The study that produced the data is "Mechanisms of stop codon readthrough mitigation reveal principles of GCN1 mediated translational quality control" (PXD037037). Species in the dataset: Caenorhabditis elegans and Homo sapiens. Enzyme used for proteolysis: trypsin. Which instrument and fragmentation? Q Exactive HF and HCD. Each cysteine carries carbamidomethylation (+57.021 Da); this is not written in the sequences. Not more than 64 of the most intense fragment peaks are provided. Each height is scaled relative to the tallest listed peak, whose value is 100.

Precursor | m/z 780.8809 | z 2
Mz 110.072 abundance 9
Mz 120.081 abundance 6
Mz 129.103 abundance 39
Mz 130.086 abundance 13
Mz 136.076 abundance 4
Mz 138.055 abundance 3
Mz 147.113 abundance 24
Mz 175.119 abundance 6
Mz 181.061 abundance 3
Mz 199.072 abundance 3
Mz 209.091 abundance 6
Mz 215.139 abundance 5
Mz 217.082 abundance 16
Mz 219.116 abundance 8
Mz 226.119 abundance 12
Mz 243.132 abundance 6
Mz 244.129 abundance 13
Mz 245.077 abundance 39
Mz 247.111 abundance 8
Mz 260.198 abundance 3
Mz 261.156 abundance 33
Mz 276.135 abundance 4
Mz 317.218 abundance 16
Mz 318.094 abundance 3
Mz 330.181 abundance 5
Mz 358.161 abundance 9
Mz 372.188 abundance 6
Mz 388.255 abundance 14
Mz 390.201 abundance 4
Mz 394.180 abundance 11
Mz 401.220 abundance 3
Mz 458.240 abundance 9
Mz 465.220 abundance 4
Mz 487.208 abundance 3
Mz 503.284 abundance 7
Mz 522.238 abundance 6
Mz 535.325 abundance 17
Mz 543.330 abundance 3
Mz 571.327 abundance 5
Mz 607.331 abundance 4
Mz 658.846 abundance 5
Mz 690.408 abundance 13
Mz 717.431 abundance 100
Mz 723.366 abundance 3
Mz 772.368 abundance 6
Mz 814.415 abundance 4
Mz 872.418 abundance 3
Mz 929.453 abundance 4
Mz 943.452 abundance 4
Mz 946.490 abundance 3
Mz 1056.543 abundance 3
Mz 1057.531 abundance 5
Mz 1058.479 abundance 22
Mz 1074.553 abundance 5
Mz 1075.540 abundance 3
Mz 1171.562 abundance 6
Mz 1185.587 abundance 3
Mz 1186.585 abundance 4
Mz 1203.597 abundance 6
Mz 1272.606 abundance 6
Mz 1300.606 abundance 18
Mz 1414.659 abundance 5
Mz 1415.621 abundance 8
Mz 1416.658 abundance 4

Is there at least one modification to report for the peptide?
No modification to report.

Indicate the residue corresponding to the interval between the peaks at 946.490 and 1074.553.
Measured gap 128.063 versus residue mass 128.059: a match to glutamine (Q).

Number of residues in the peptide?
13 residues in total.

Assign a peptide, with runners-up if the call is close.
{"DELEQTRADLENK": "secure"}

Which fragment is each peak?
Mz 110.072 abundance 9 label ?
Mz 120.081 abundance 6 label ?
Mz 129.103 abundance 39 label y1-H2O
Mz 130.086 abundance 13 label y1-NH3
Mz 136.076 abundance 4 label ?
Mz 138.055 abundance 3 label ?
Mz 147.113 abundance 24 label y1
Mz 175.119 abundance 6 label ?
Mz 181.061 abundance 3 label ?
Mz 199.072 abundance 3 label ?
Mz 209.091 abundance 6 label ?
Mz 215.139 abundance 5 label int EL-CO
Mz 217.082 abundance 16 label a2
Mz 219.116 abundance 8 label ?
Mz 226.119 abundance 12 label ?
Mz 243.132 abundance 6 label int EL
Mz 244.129 abundance 13 label y2-NH3
Mz 245.077 abundance 39 label b2
Mz 247.111 abundance 8 label ?
Mz 260.198 abundance 3 label ?
Mz 261.156 abundance 33 label y2
Mz 276.135 abundance 4 label ?
Mz 317.218 abundance 16 label ?
Mz 318.094 abundance 3 label ?
Mz 330.181 abundance 5 label ?
Mz 358.161 abundance 9 label b3
Mz 372.188 abundance 6 label y3-H2O
Mz 388.255 abundance 14 label ?
Mz 390.201 abundance 4 label y3
Mz 394.180 abundance 11 label ?
Mz 401.220 abundance 3 label ?
Mz 458.240 abundance 9 label ?
Mz 465.220 abundance 4 label ?
Mz 487.208 abundance 3 label b4
Mz 503.284 abundance 7 label y4
Mz 522.238 abundance 6 label ?
Mz 535.325 abundance 17 label ?
Mz 543.330 abundance 3 label ?
Mz 571.327 abundance 5 label ?
Mz 607.331 abundance 4 label ?
Mz 658.846 abundance 5 label y11^2+
Mz 690.408 abundance 13 label ?
Mz 717.431 abundance 100 label ?
Mz 723.366 abundance 3 label y12^2+
Mz 772.368 abundance 6 label parent-NH3^2+
Mz 814.415 abundance 4 label ?
Mz 872.418 abundance 3 label b7
Mz 929.453 abundance 4 label ?
Mz 943.452 abundance 4 label b8
Mz 946.490 abundance 3 label y8
Mz 1056.543 abundance 3 label y9-H2O
Mz 1057.531 abundance 5 label y9-NH3
Mz 1058.479 abundance 22 label b9
Mz 1074.553 abundance 5 label y9
Mz 1075.540 abundance 3 label ?
Mz 1171.562 abundance 6 label b10
Mz 1185.587 abundance 3 label y10-H2O
Mz 1186.585 abundance 4 label y10-NH3
Mz 1203.597 abundance 6 label y10
Mz 1272.606 abundance 6 label a11
Mz 1300.606 abundance 18 label b11
Mz 1414.659 abundance 5 label b12
Mz 1415.621 abundance 8 label ?
Mz 1416.658 abundance 4 label ?

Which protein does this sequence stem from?
MYND-type domain-containing protein (bra-2, O01918, Caenorhabditis elegans), residues 110 to 122.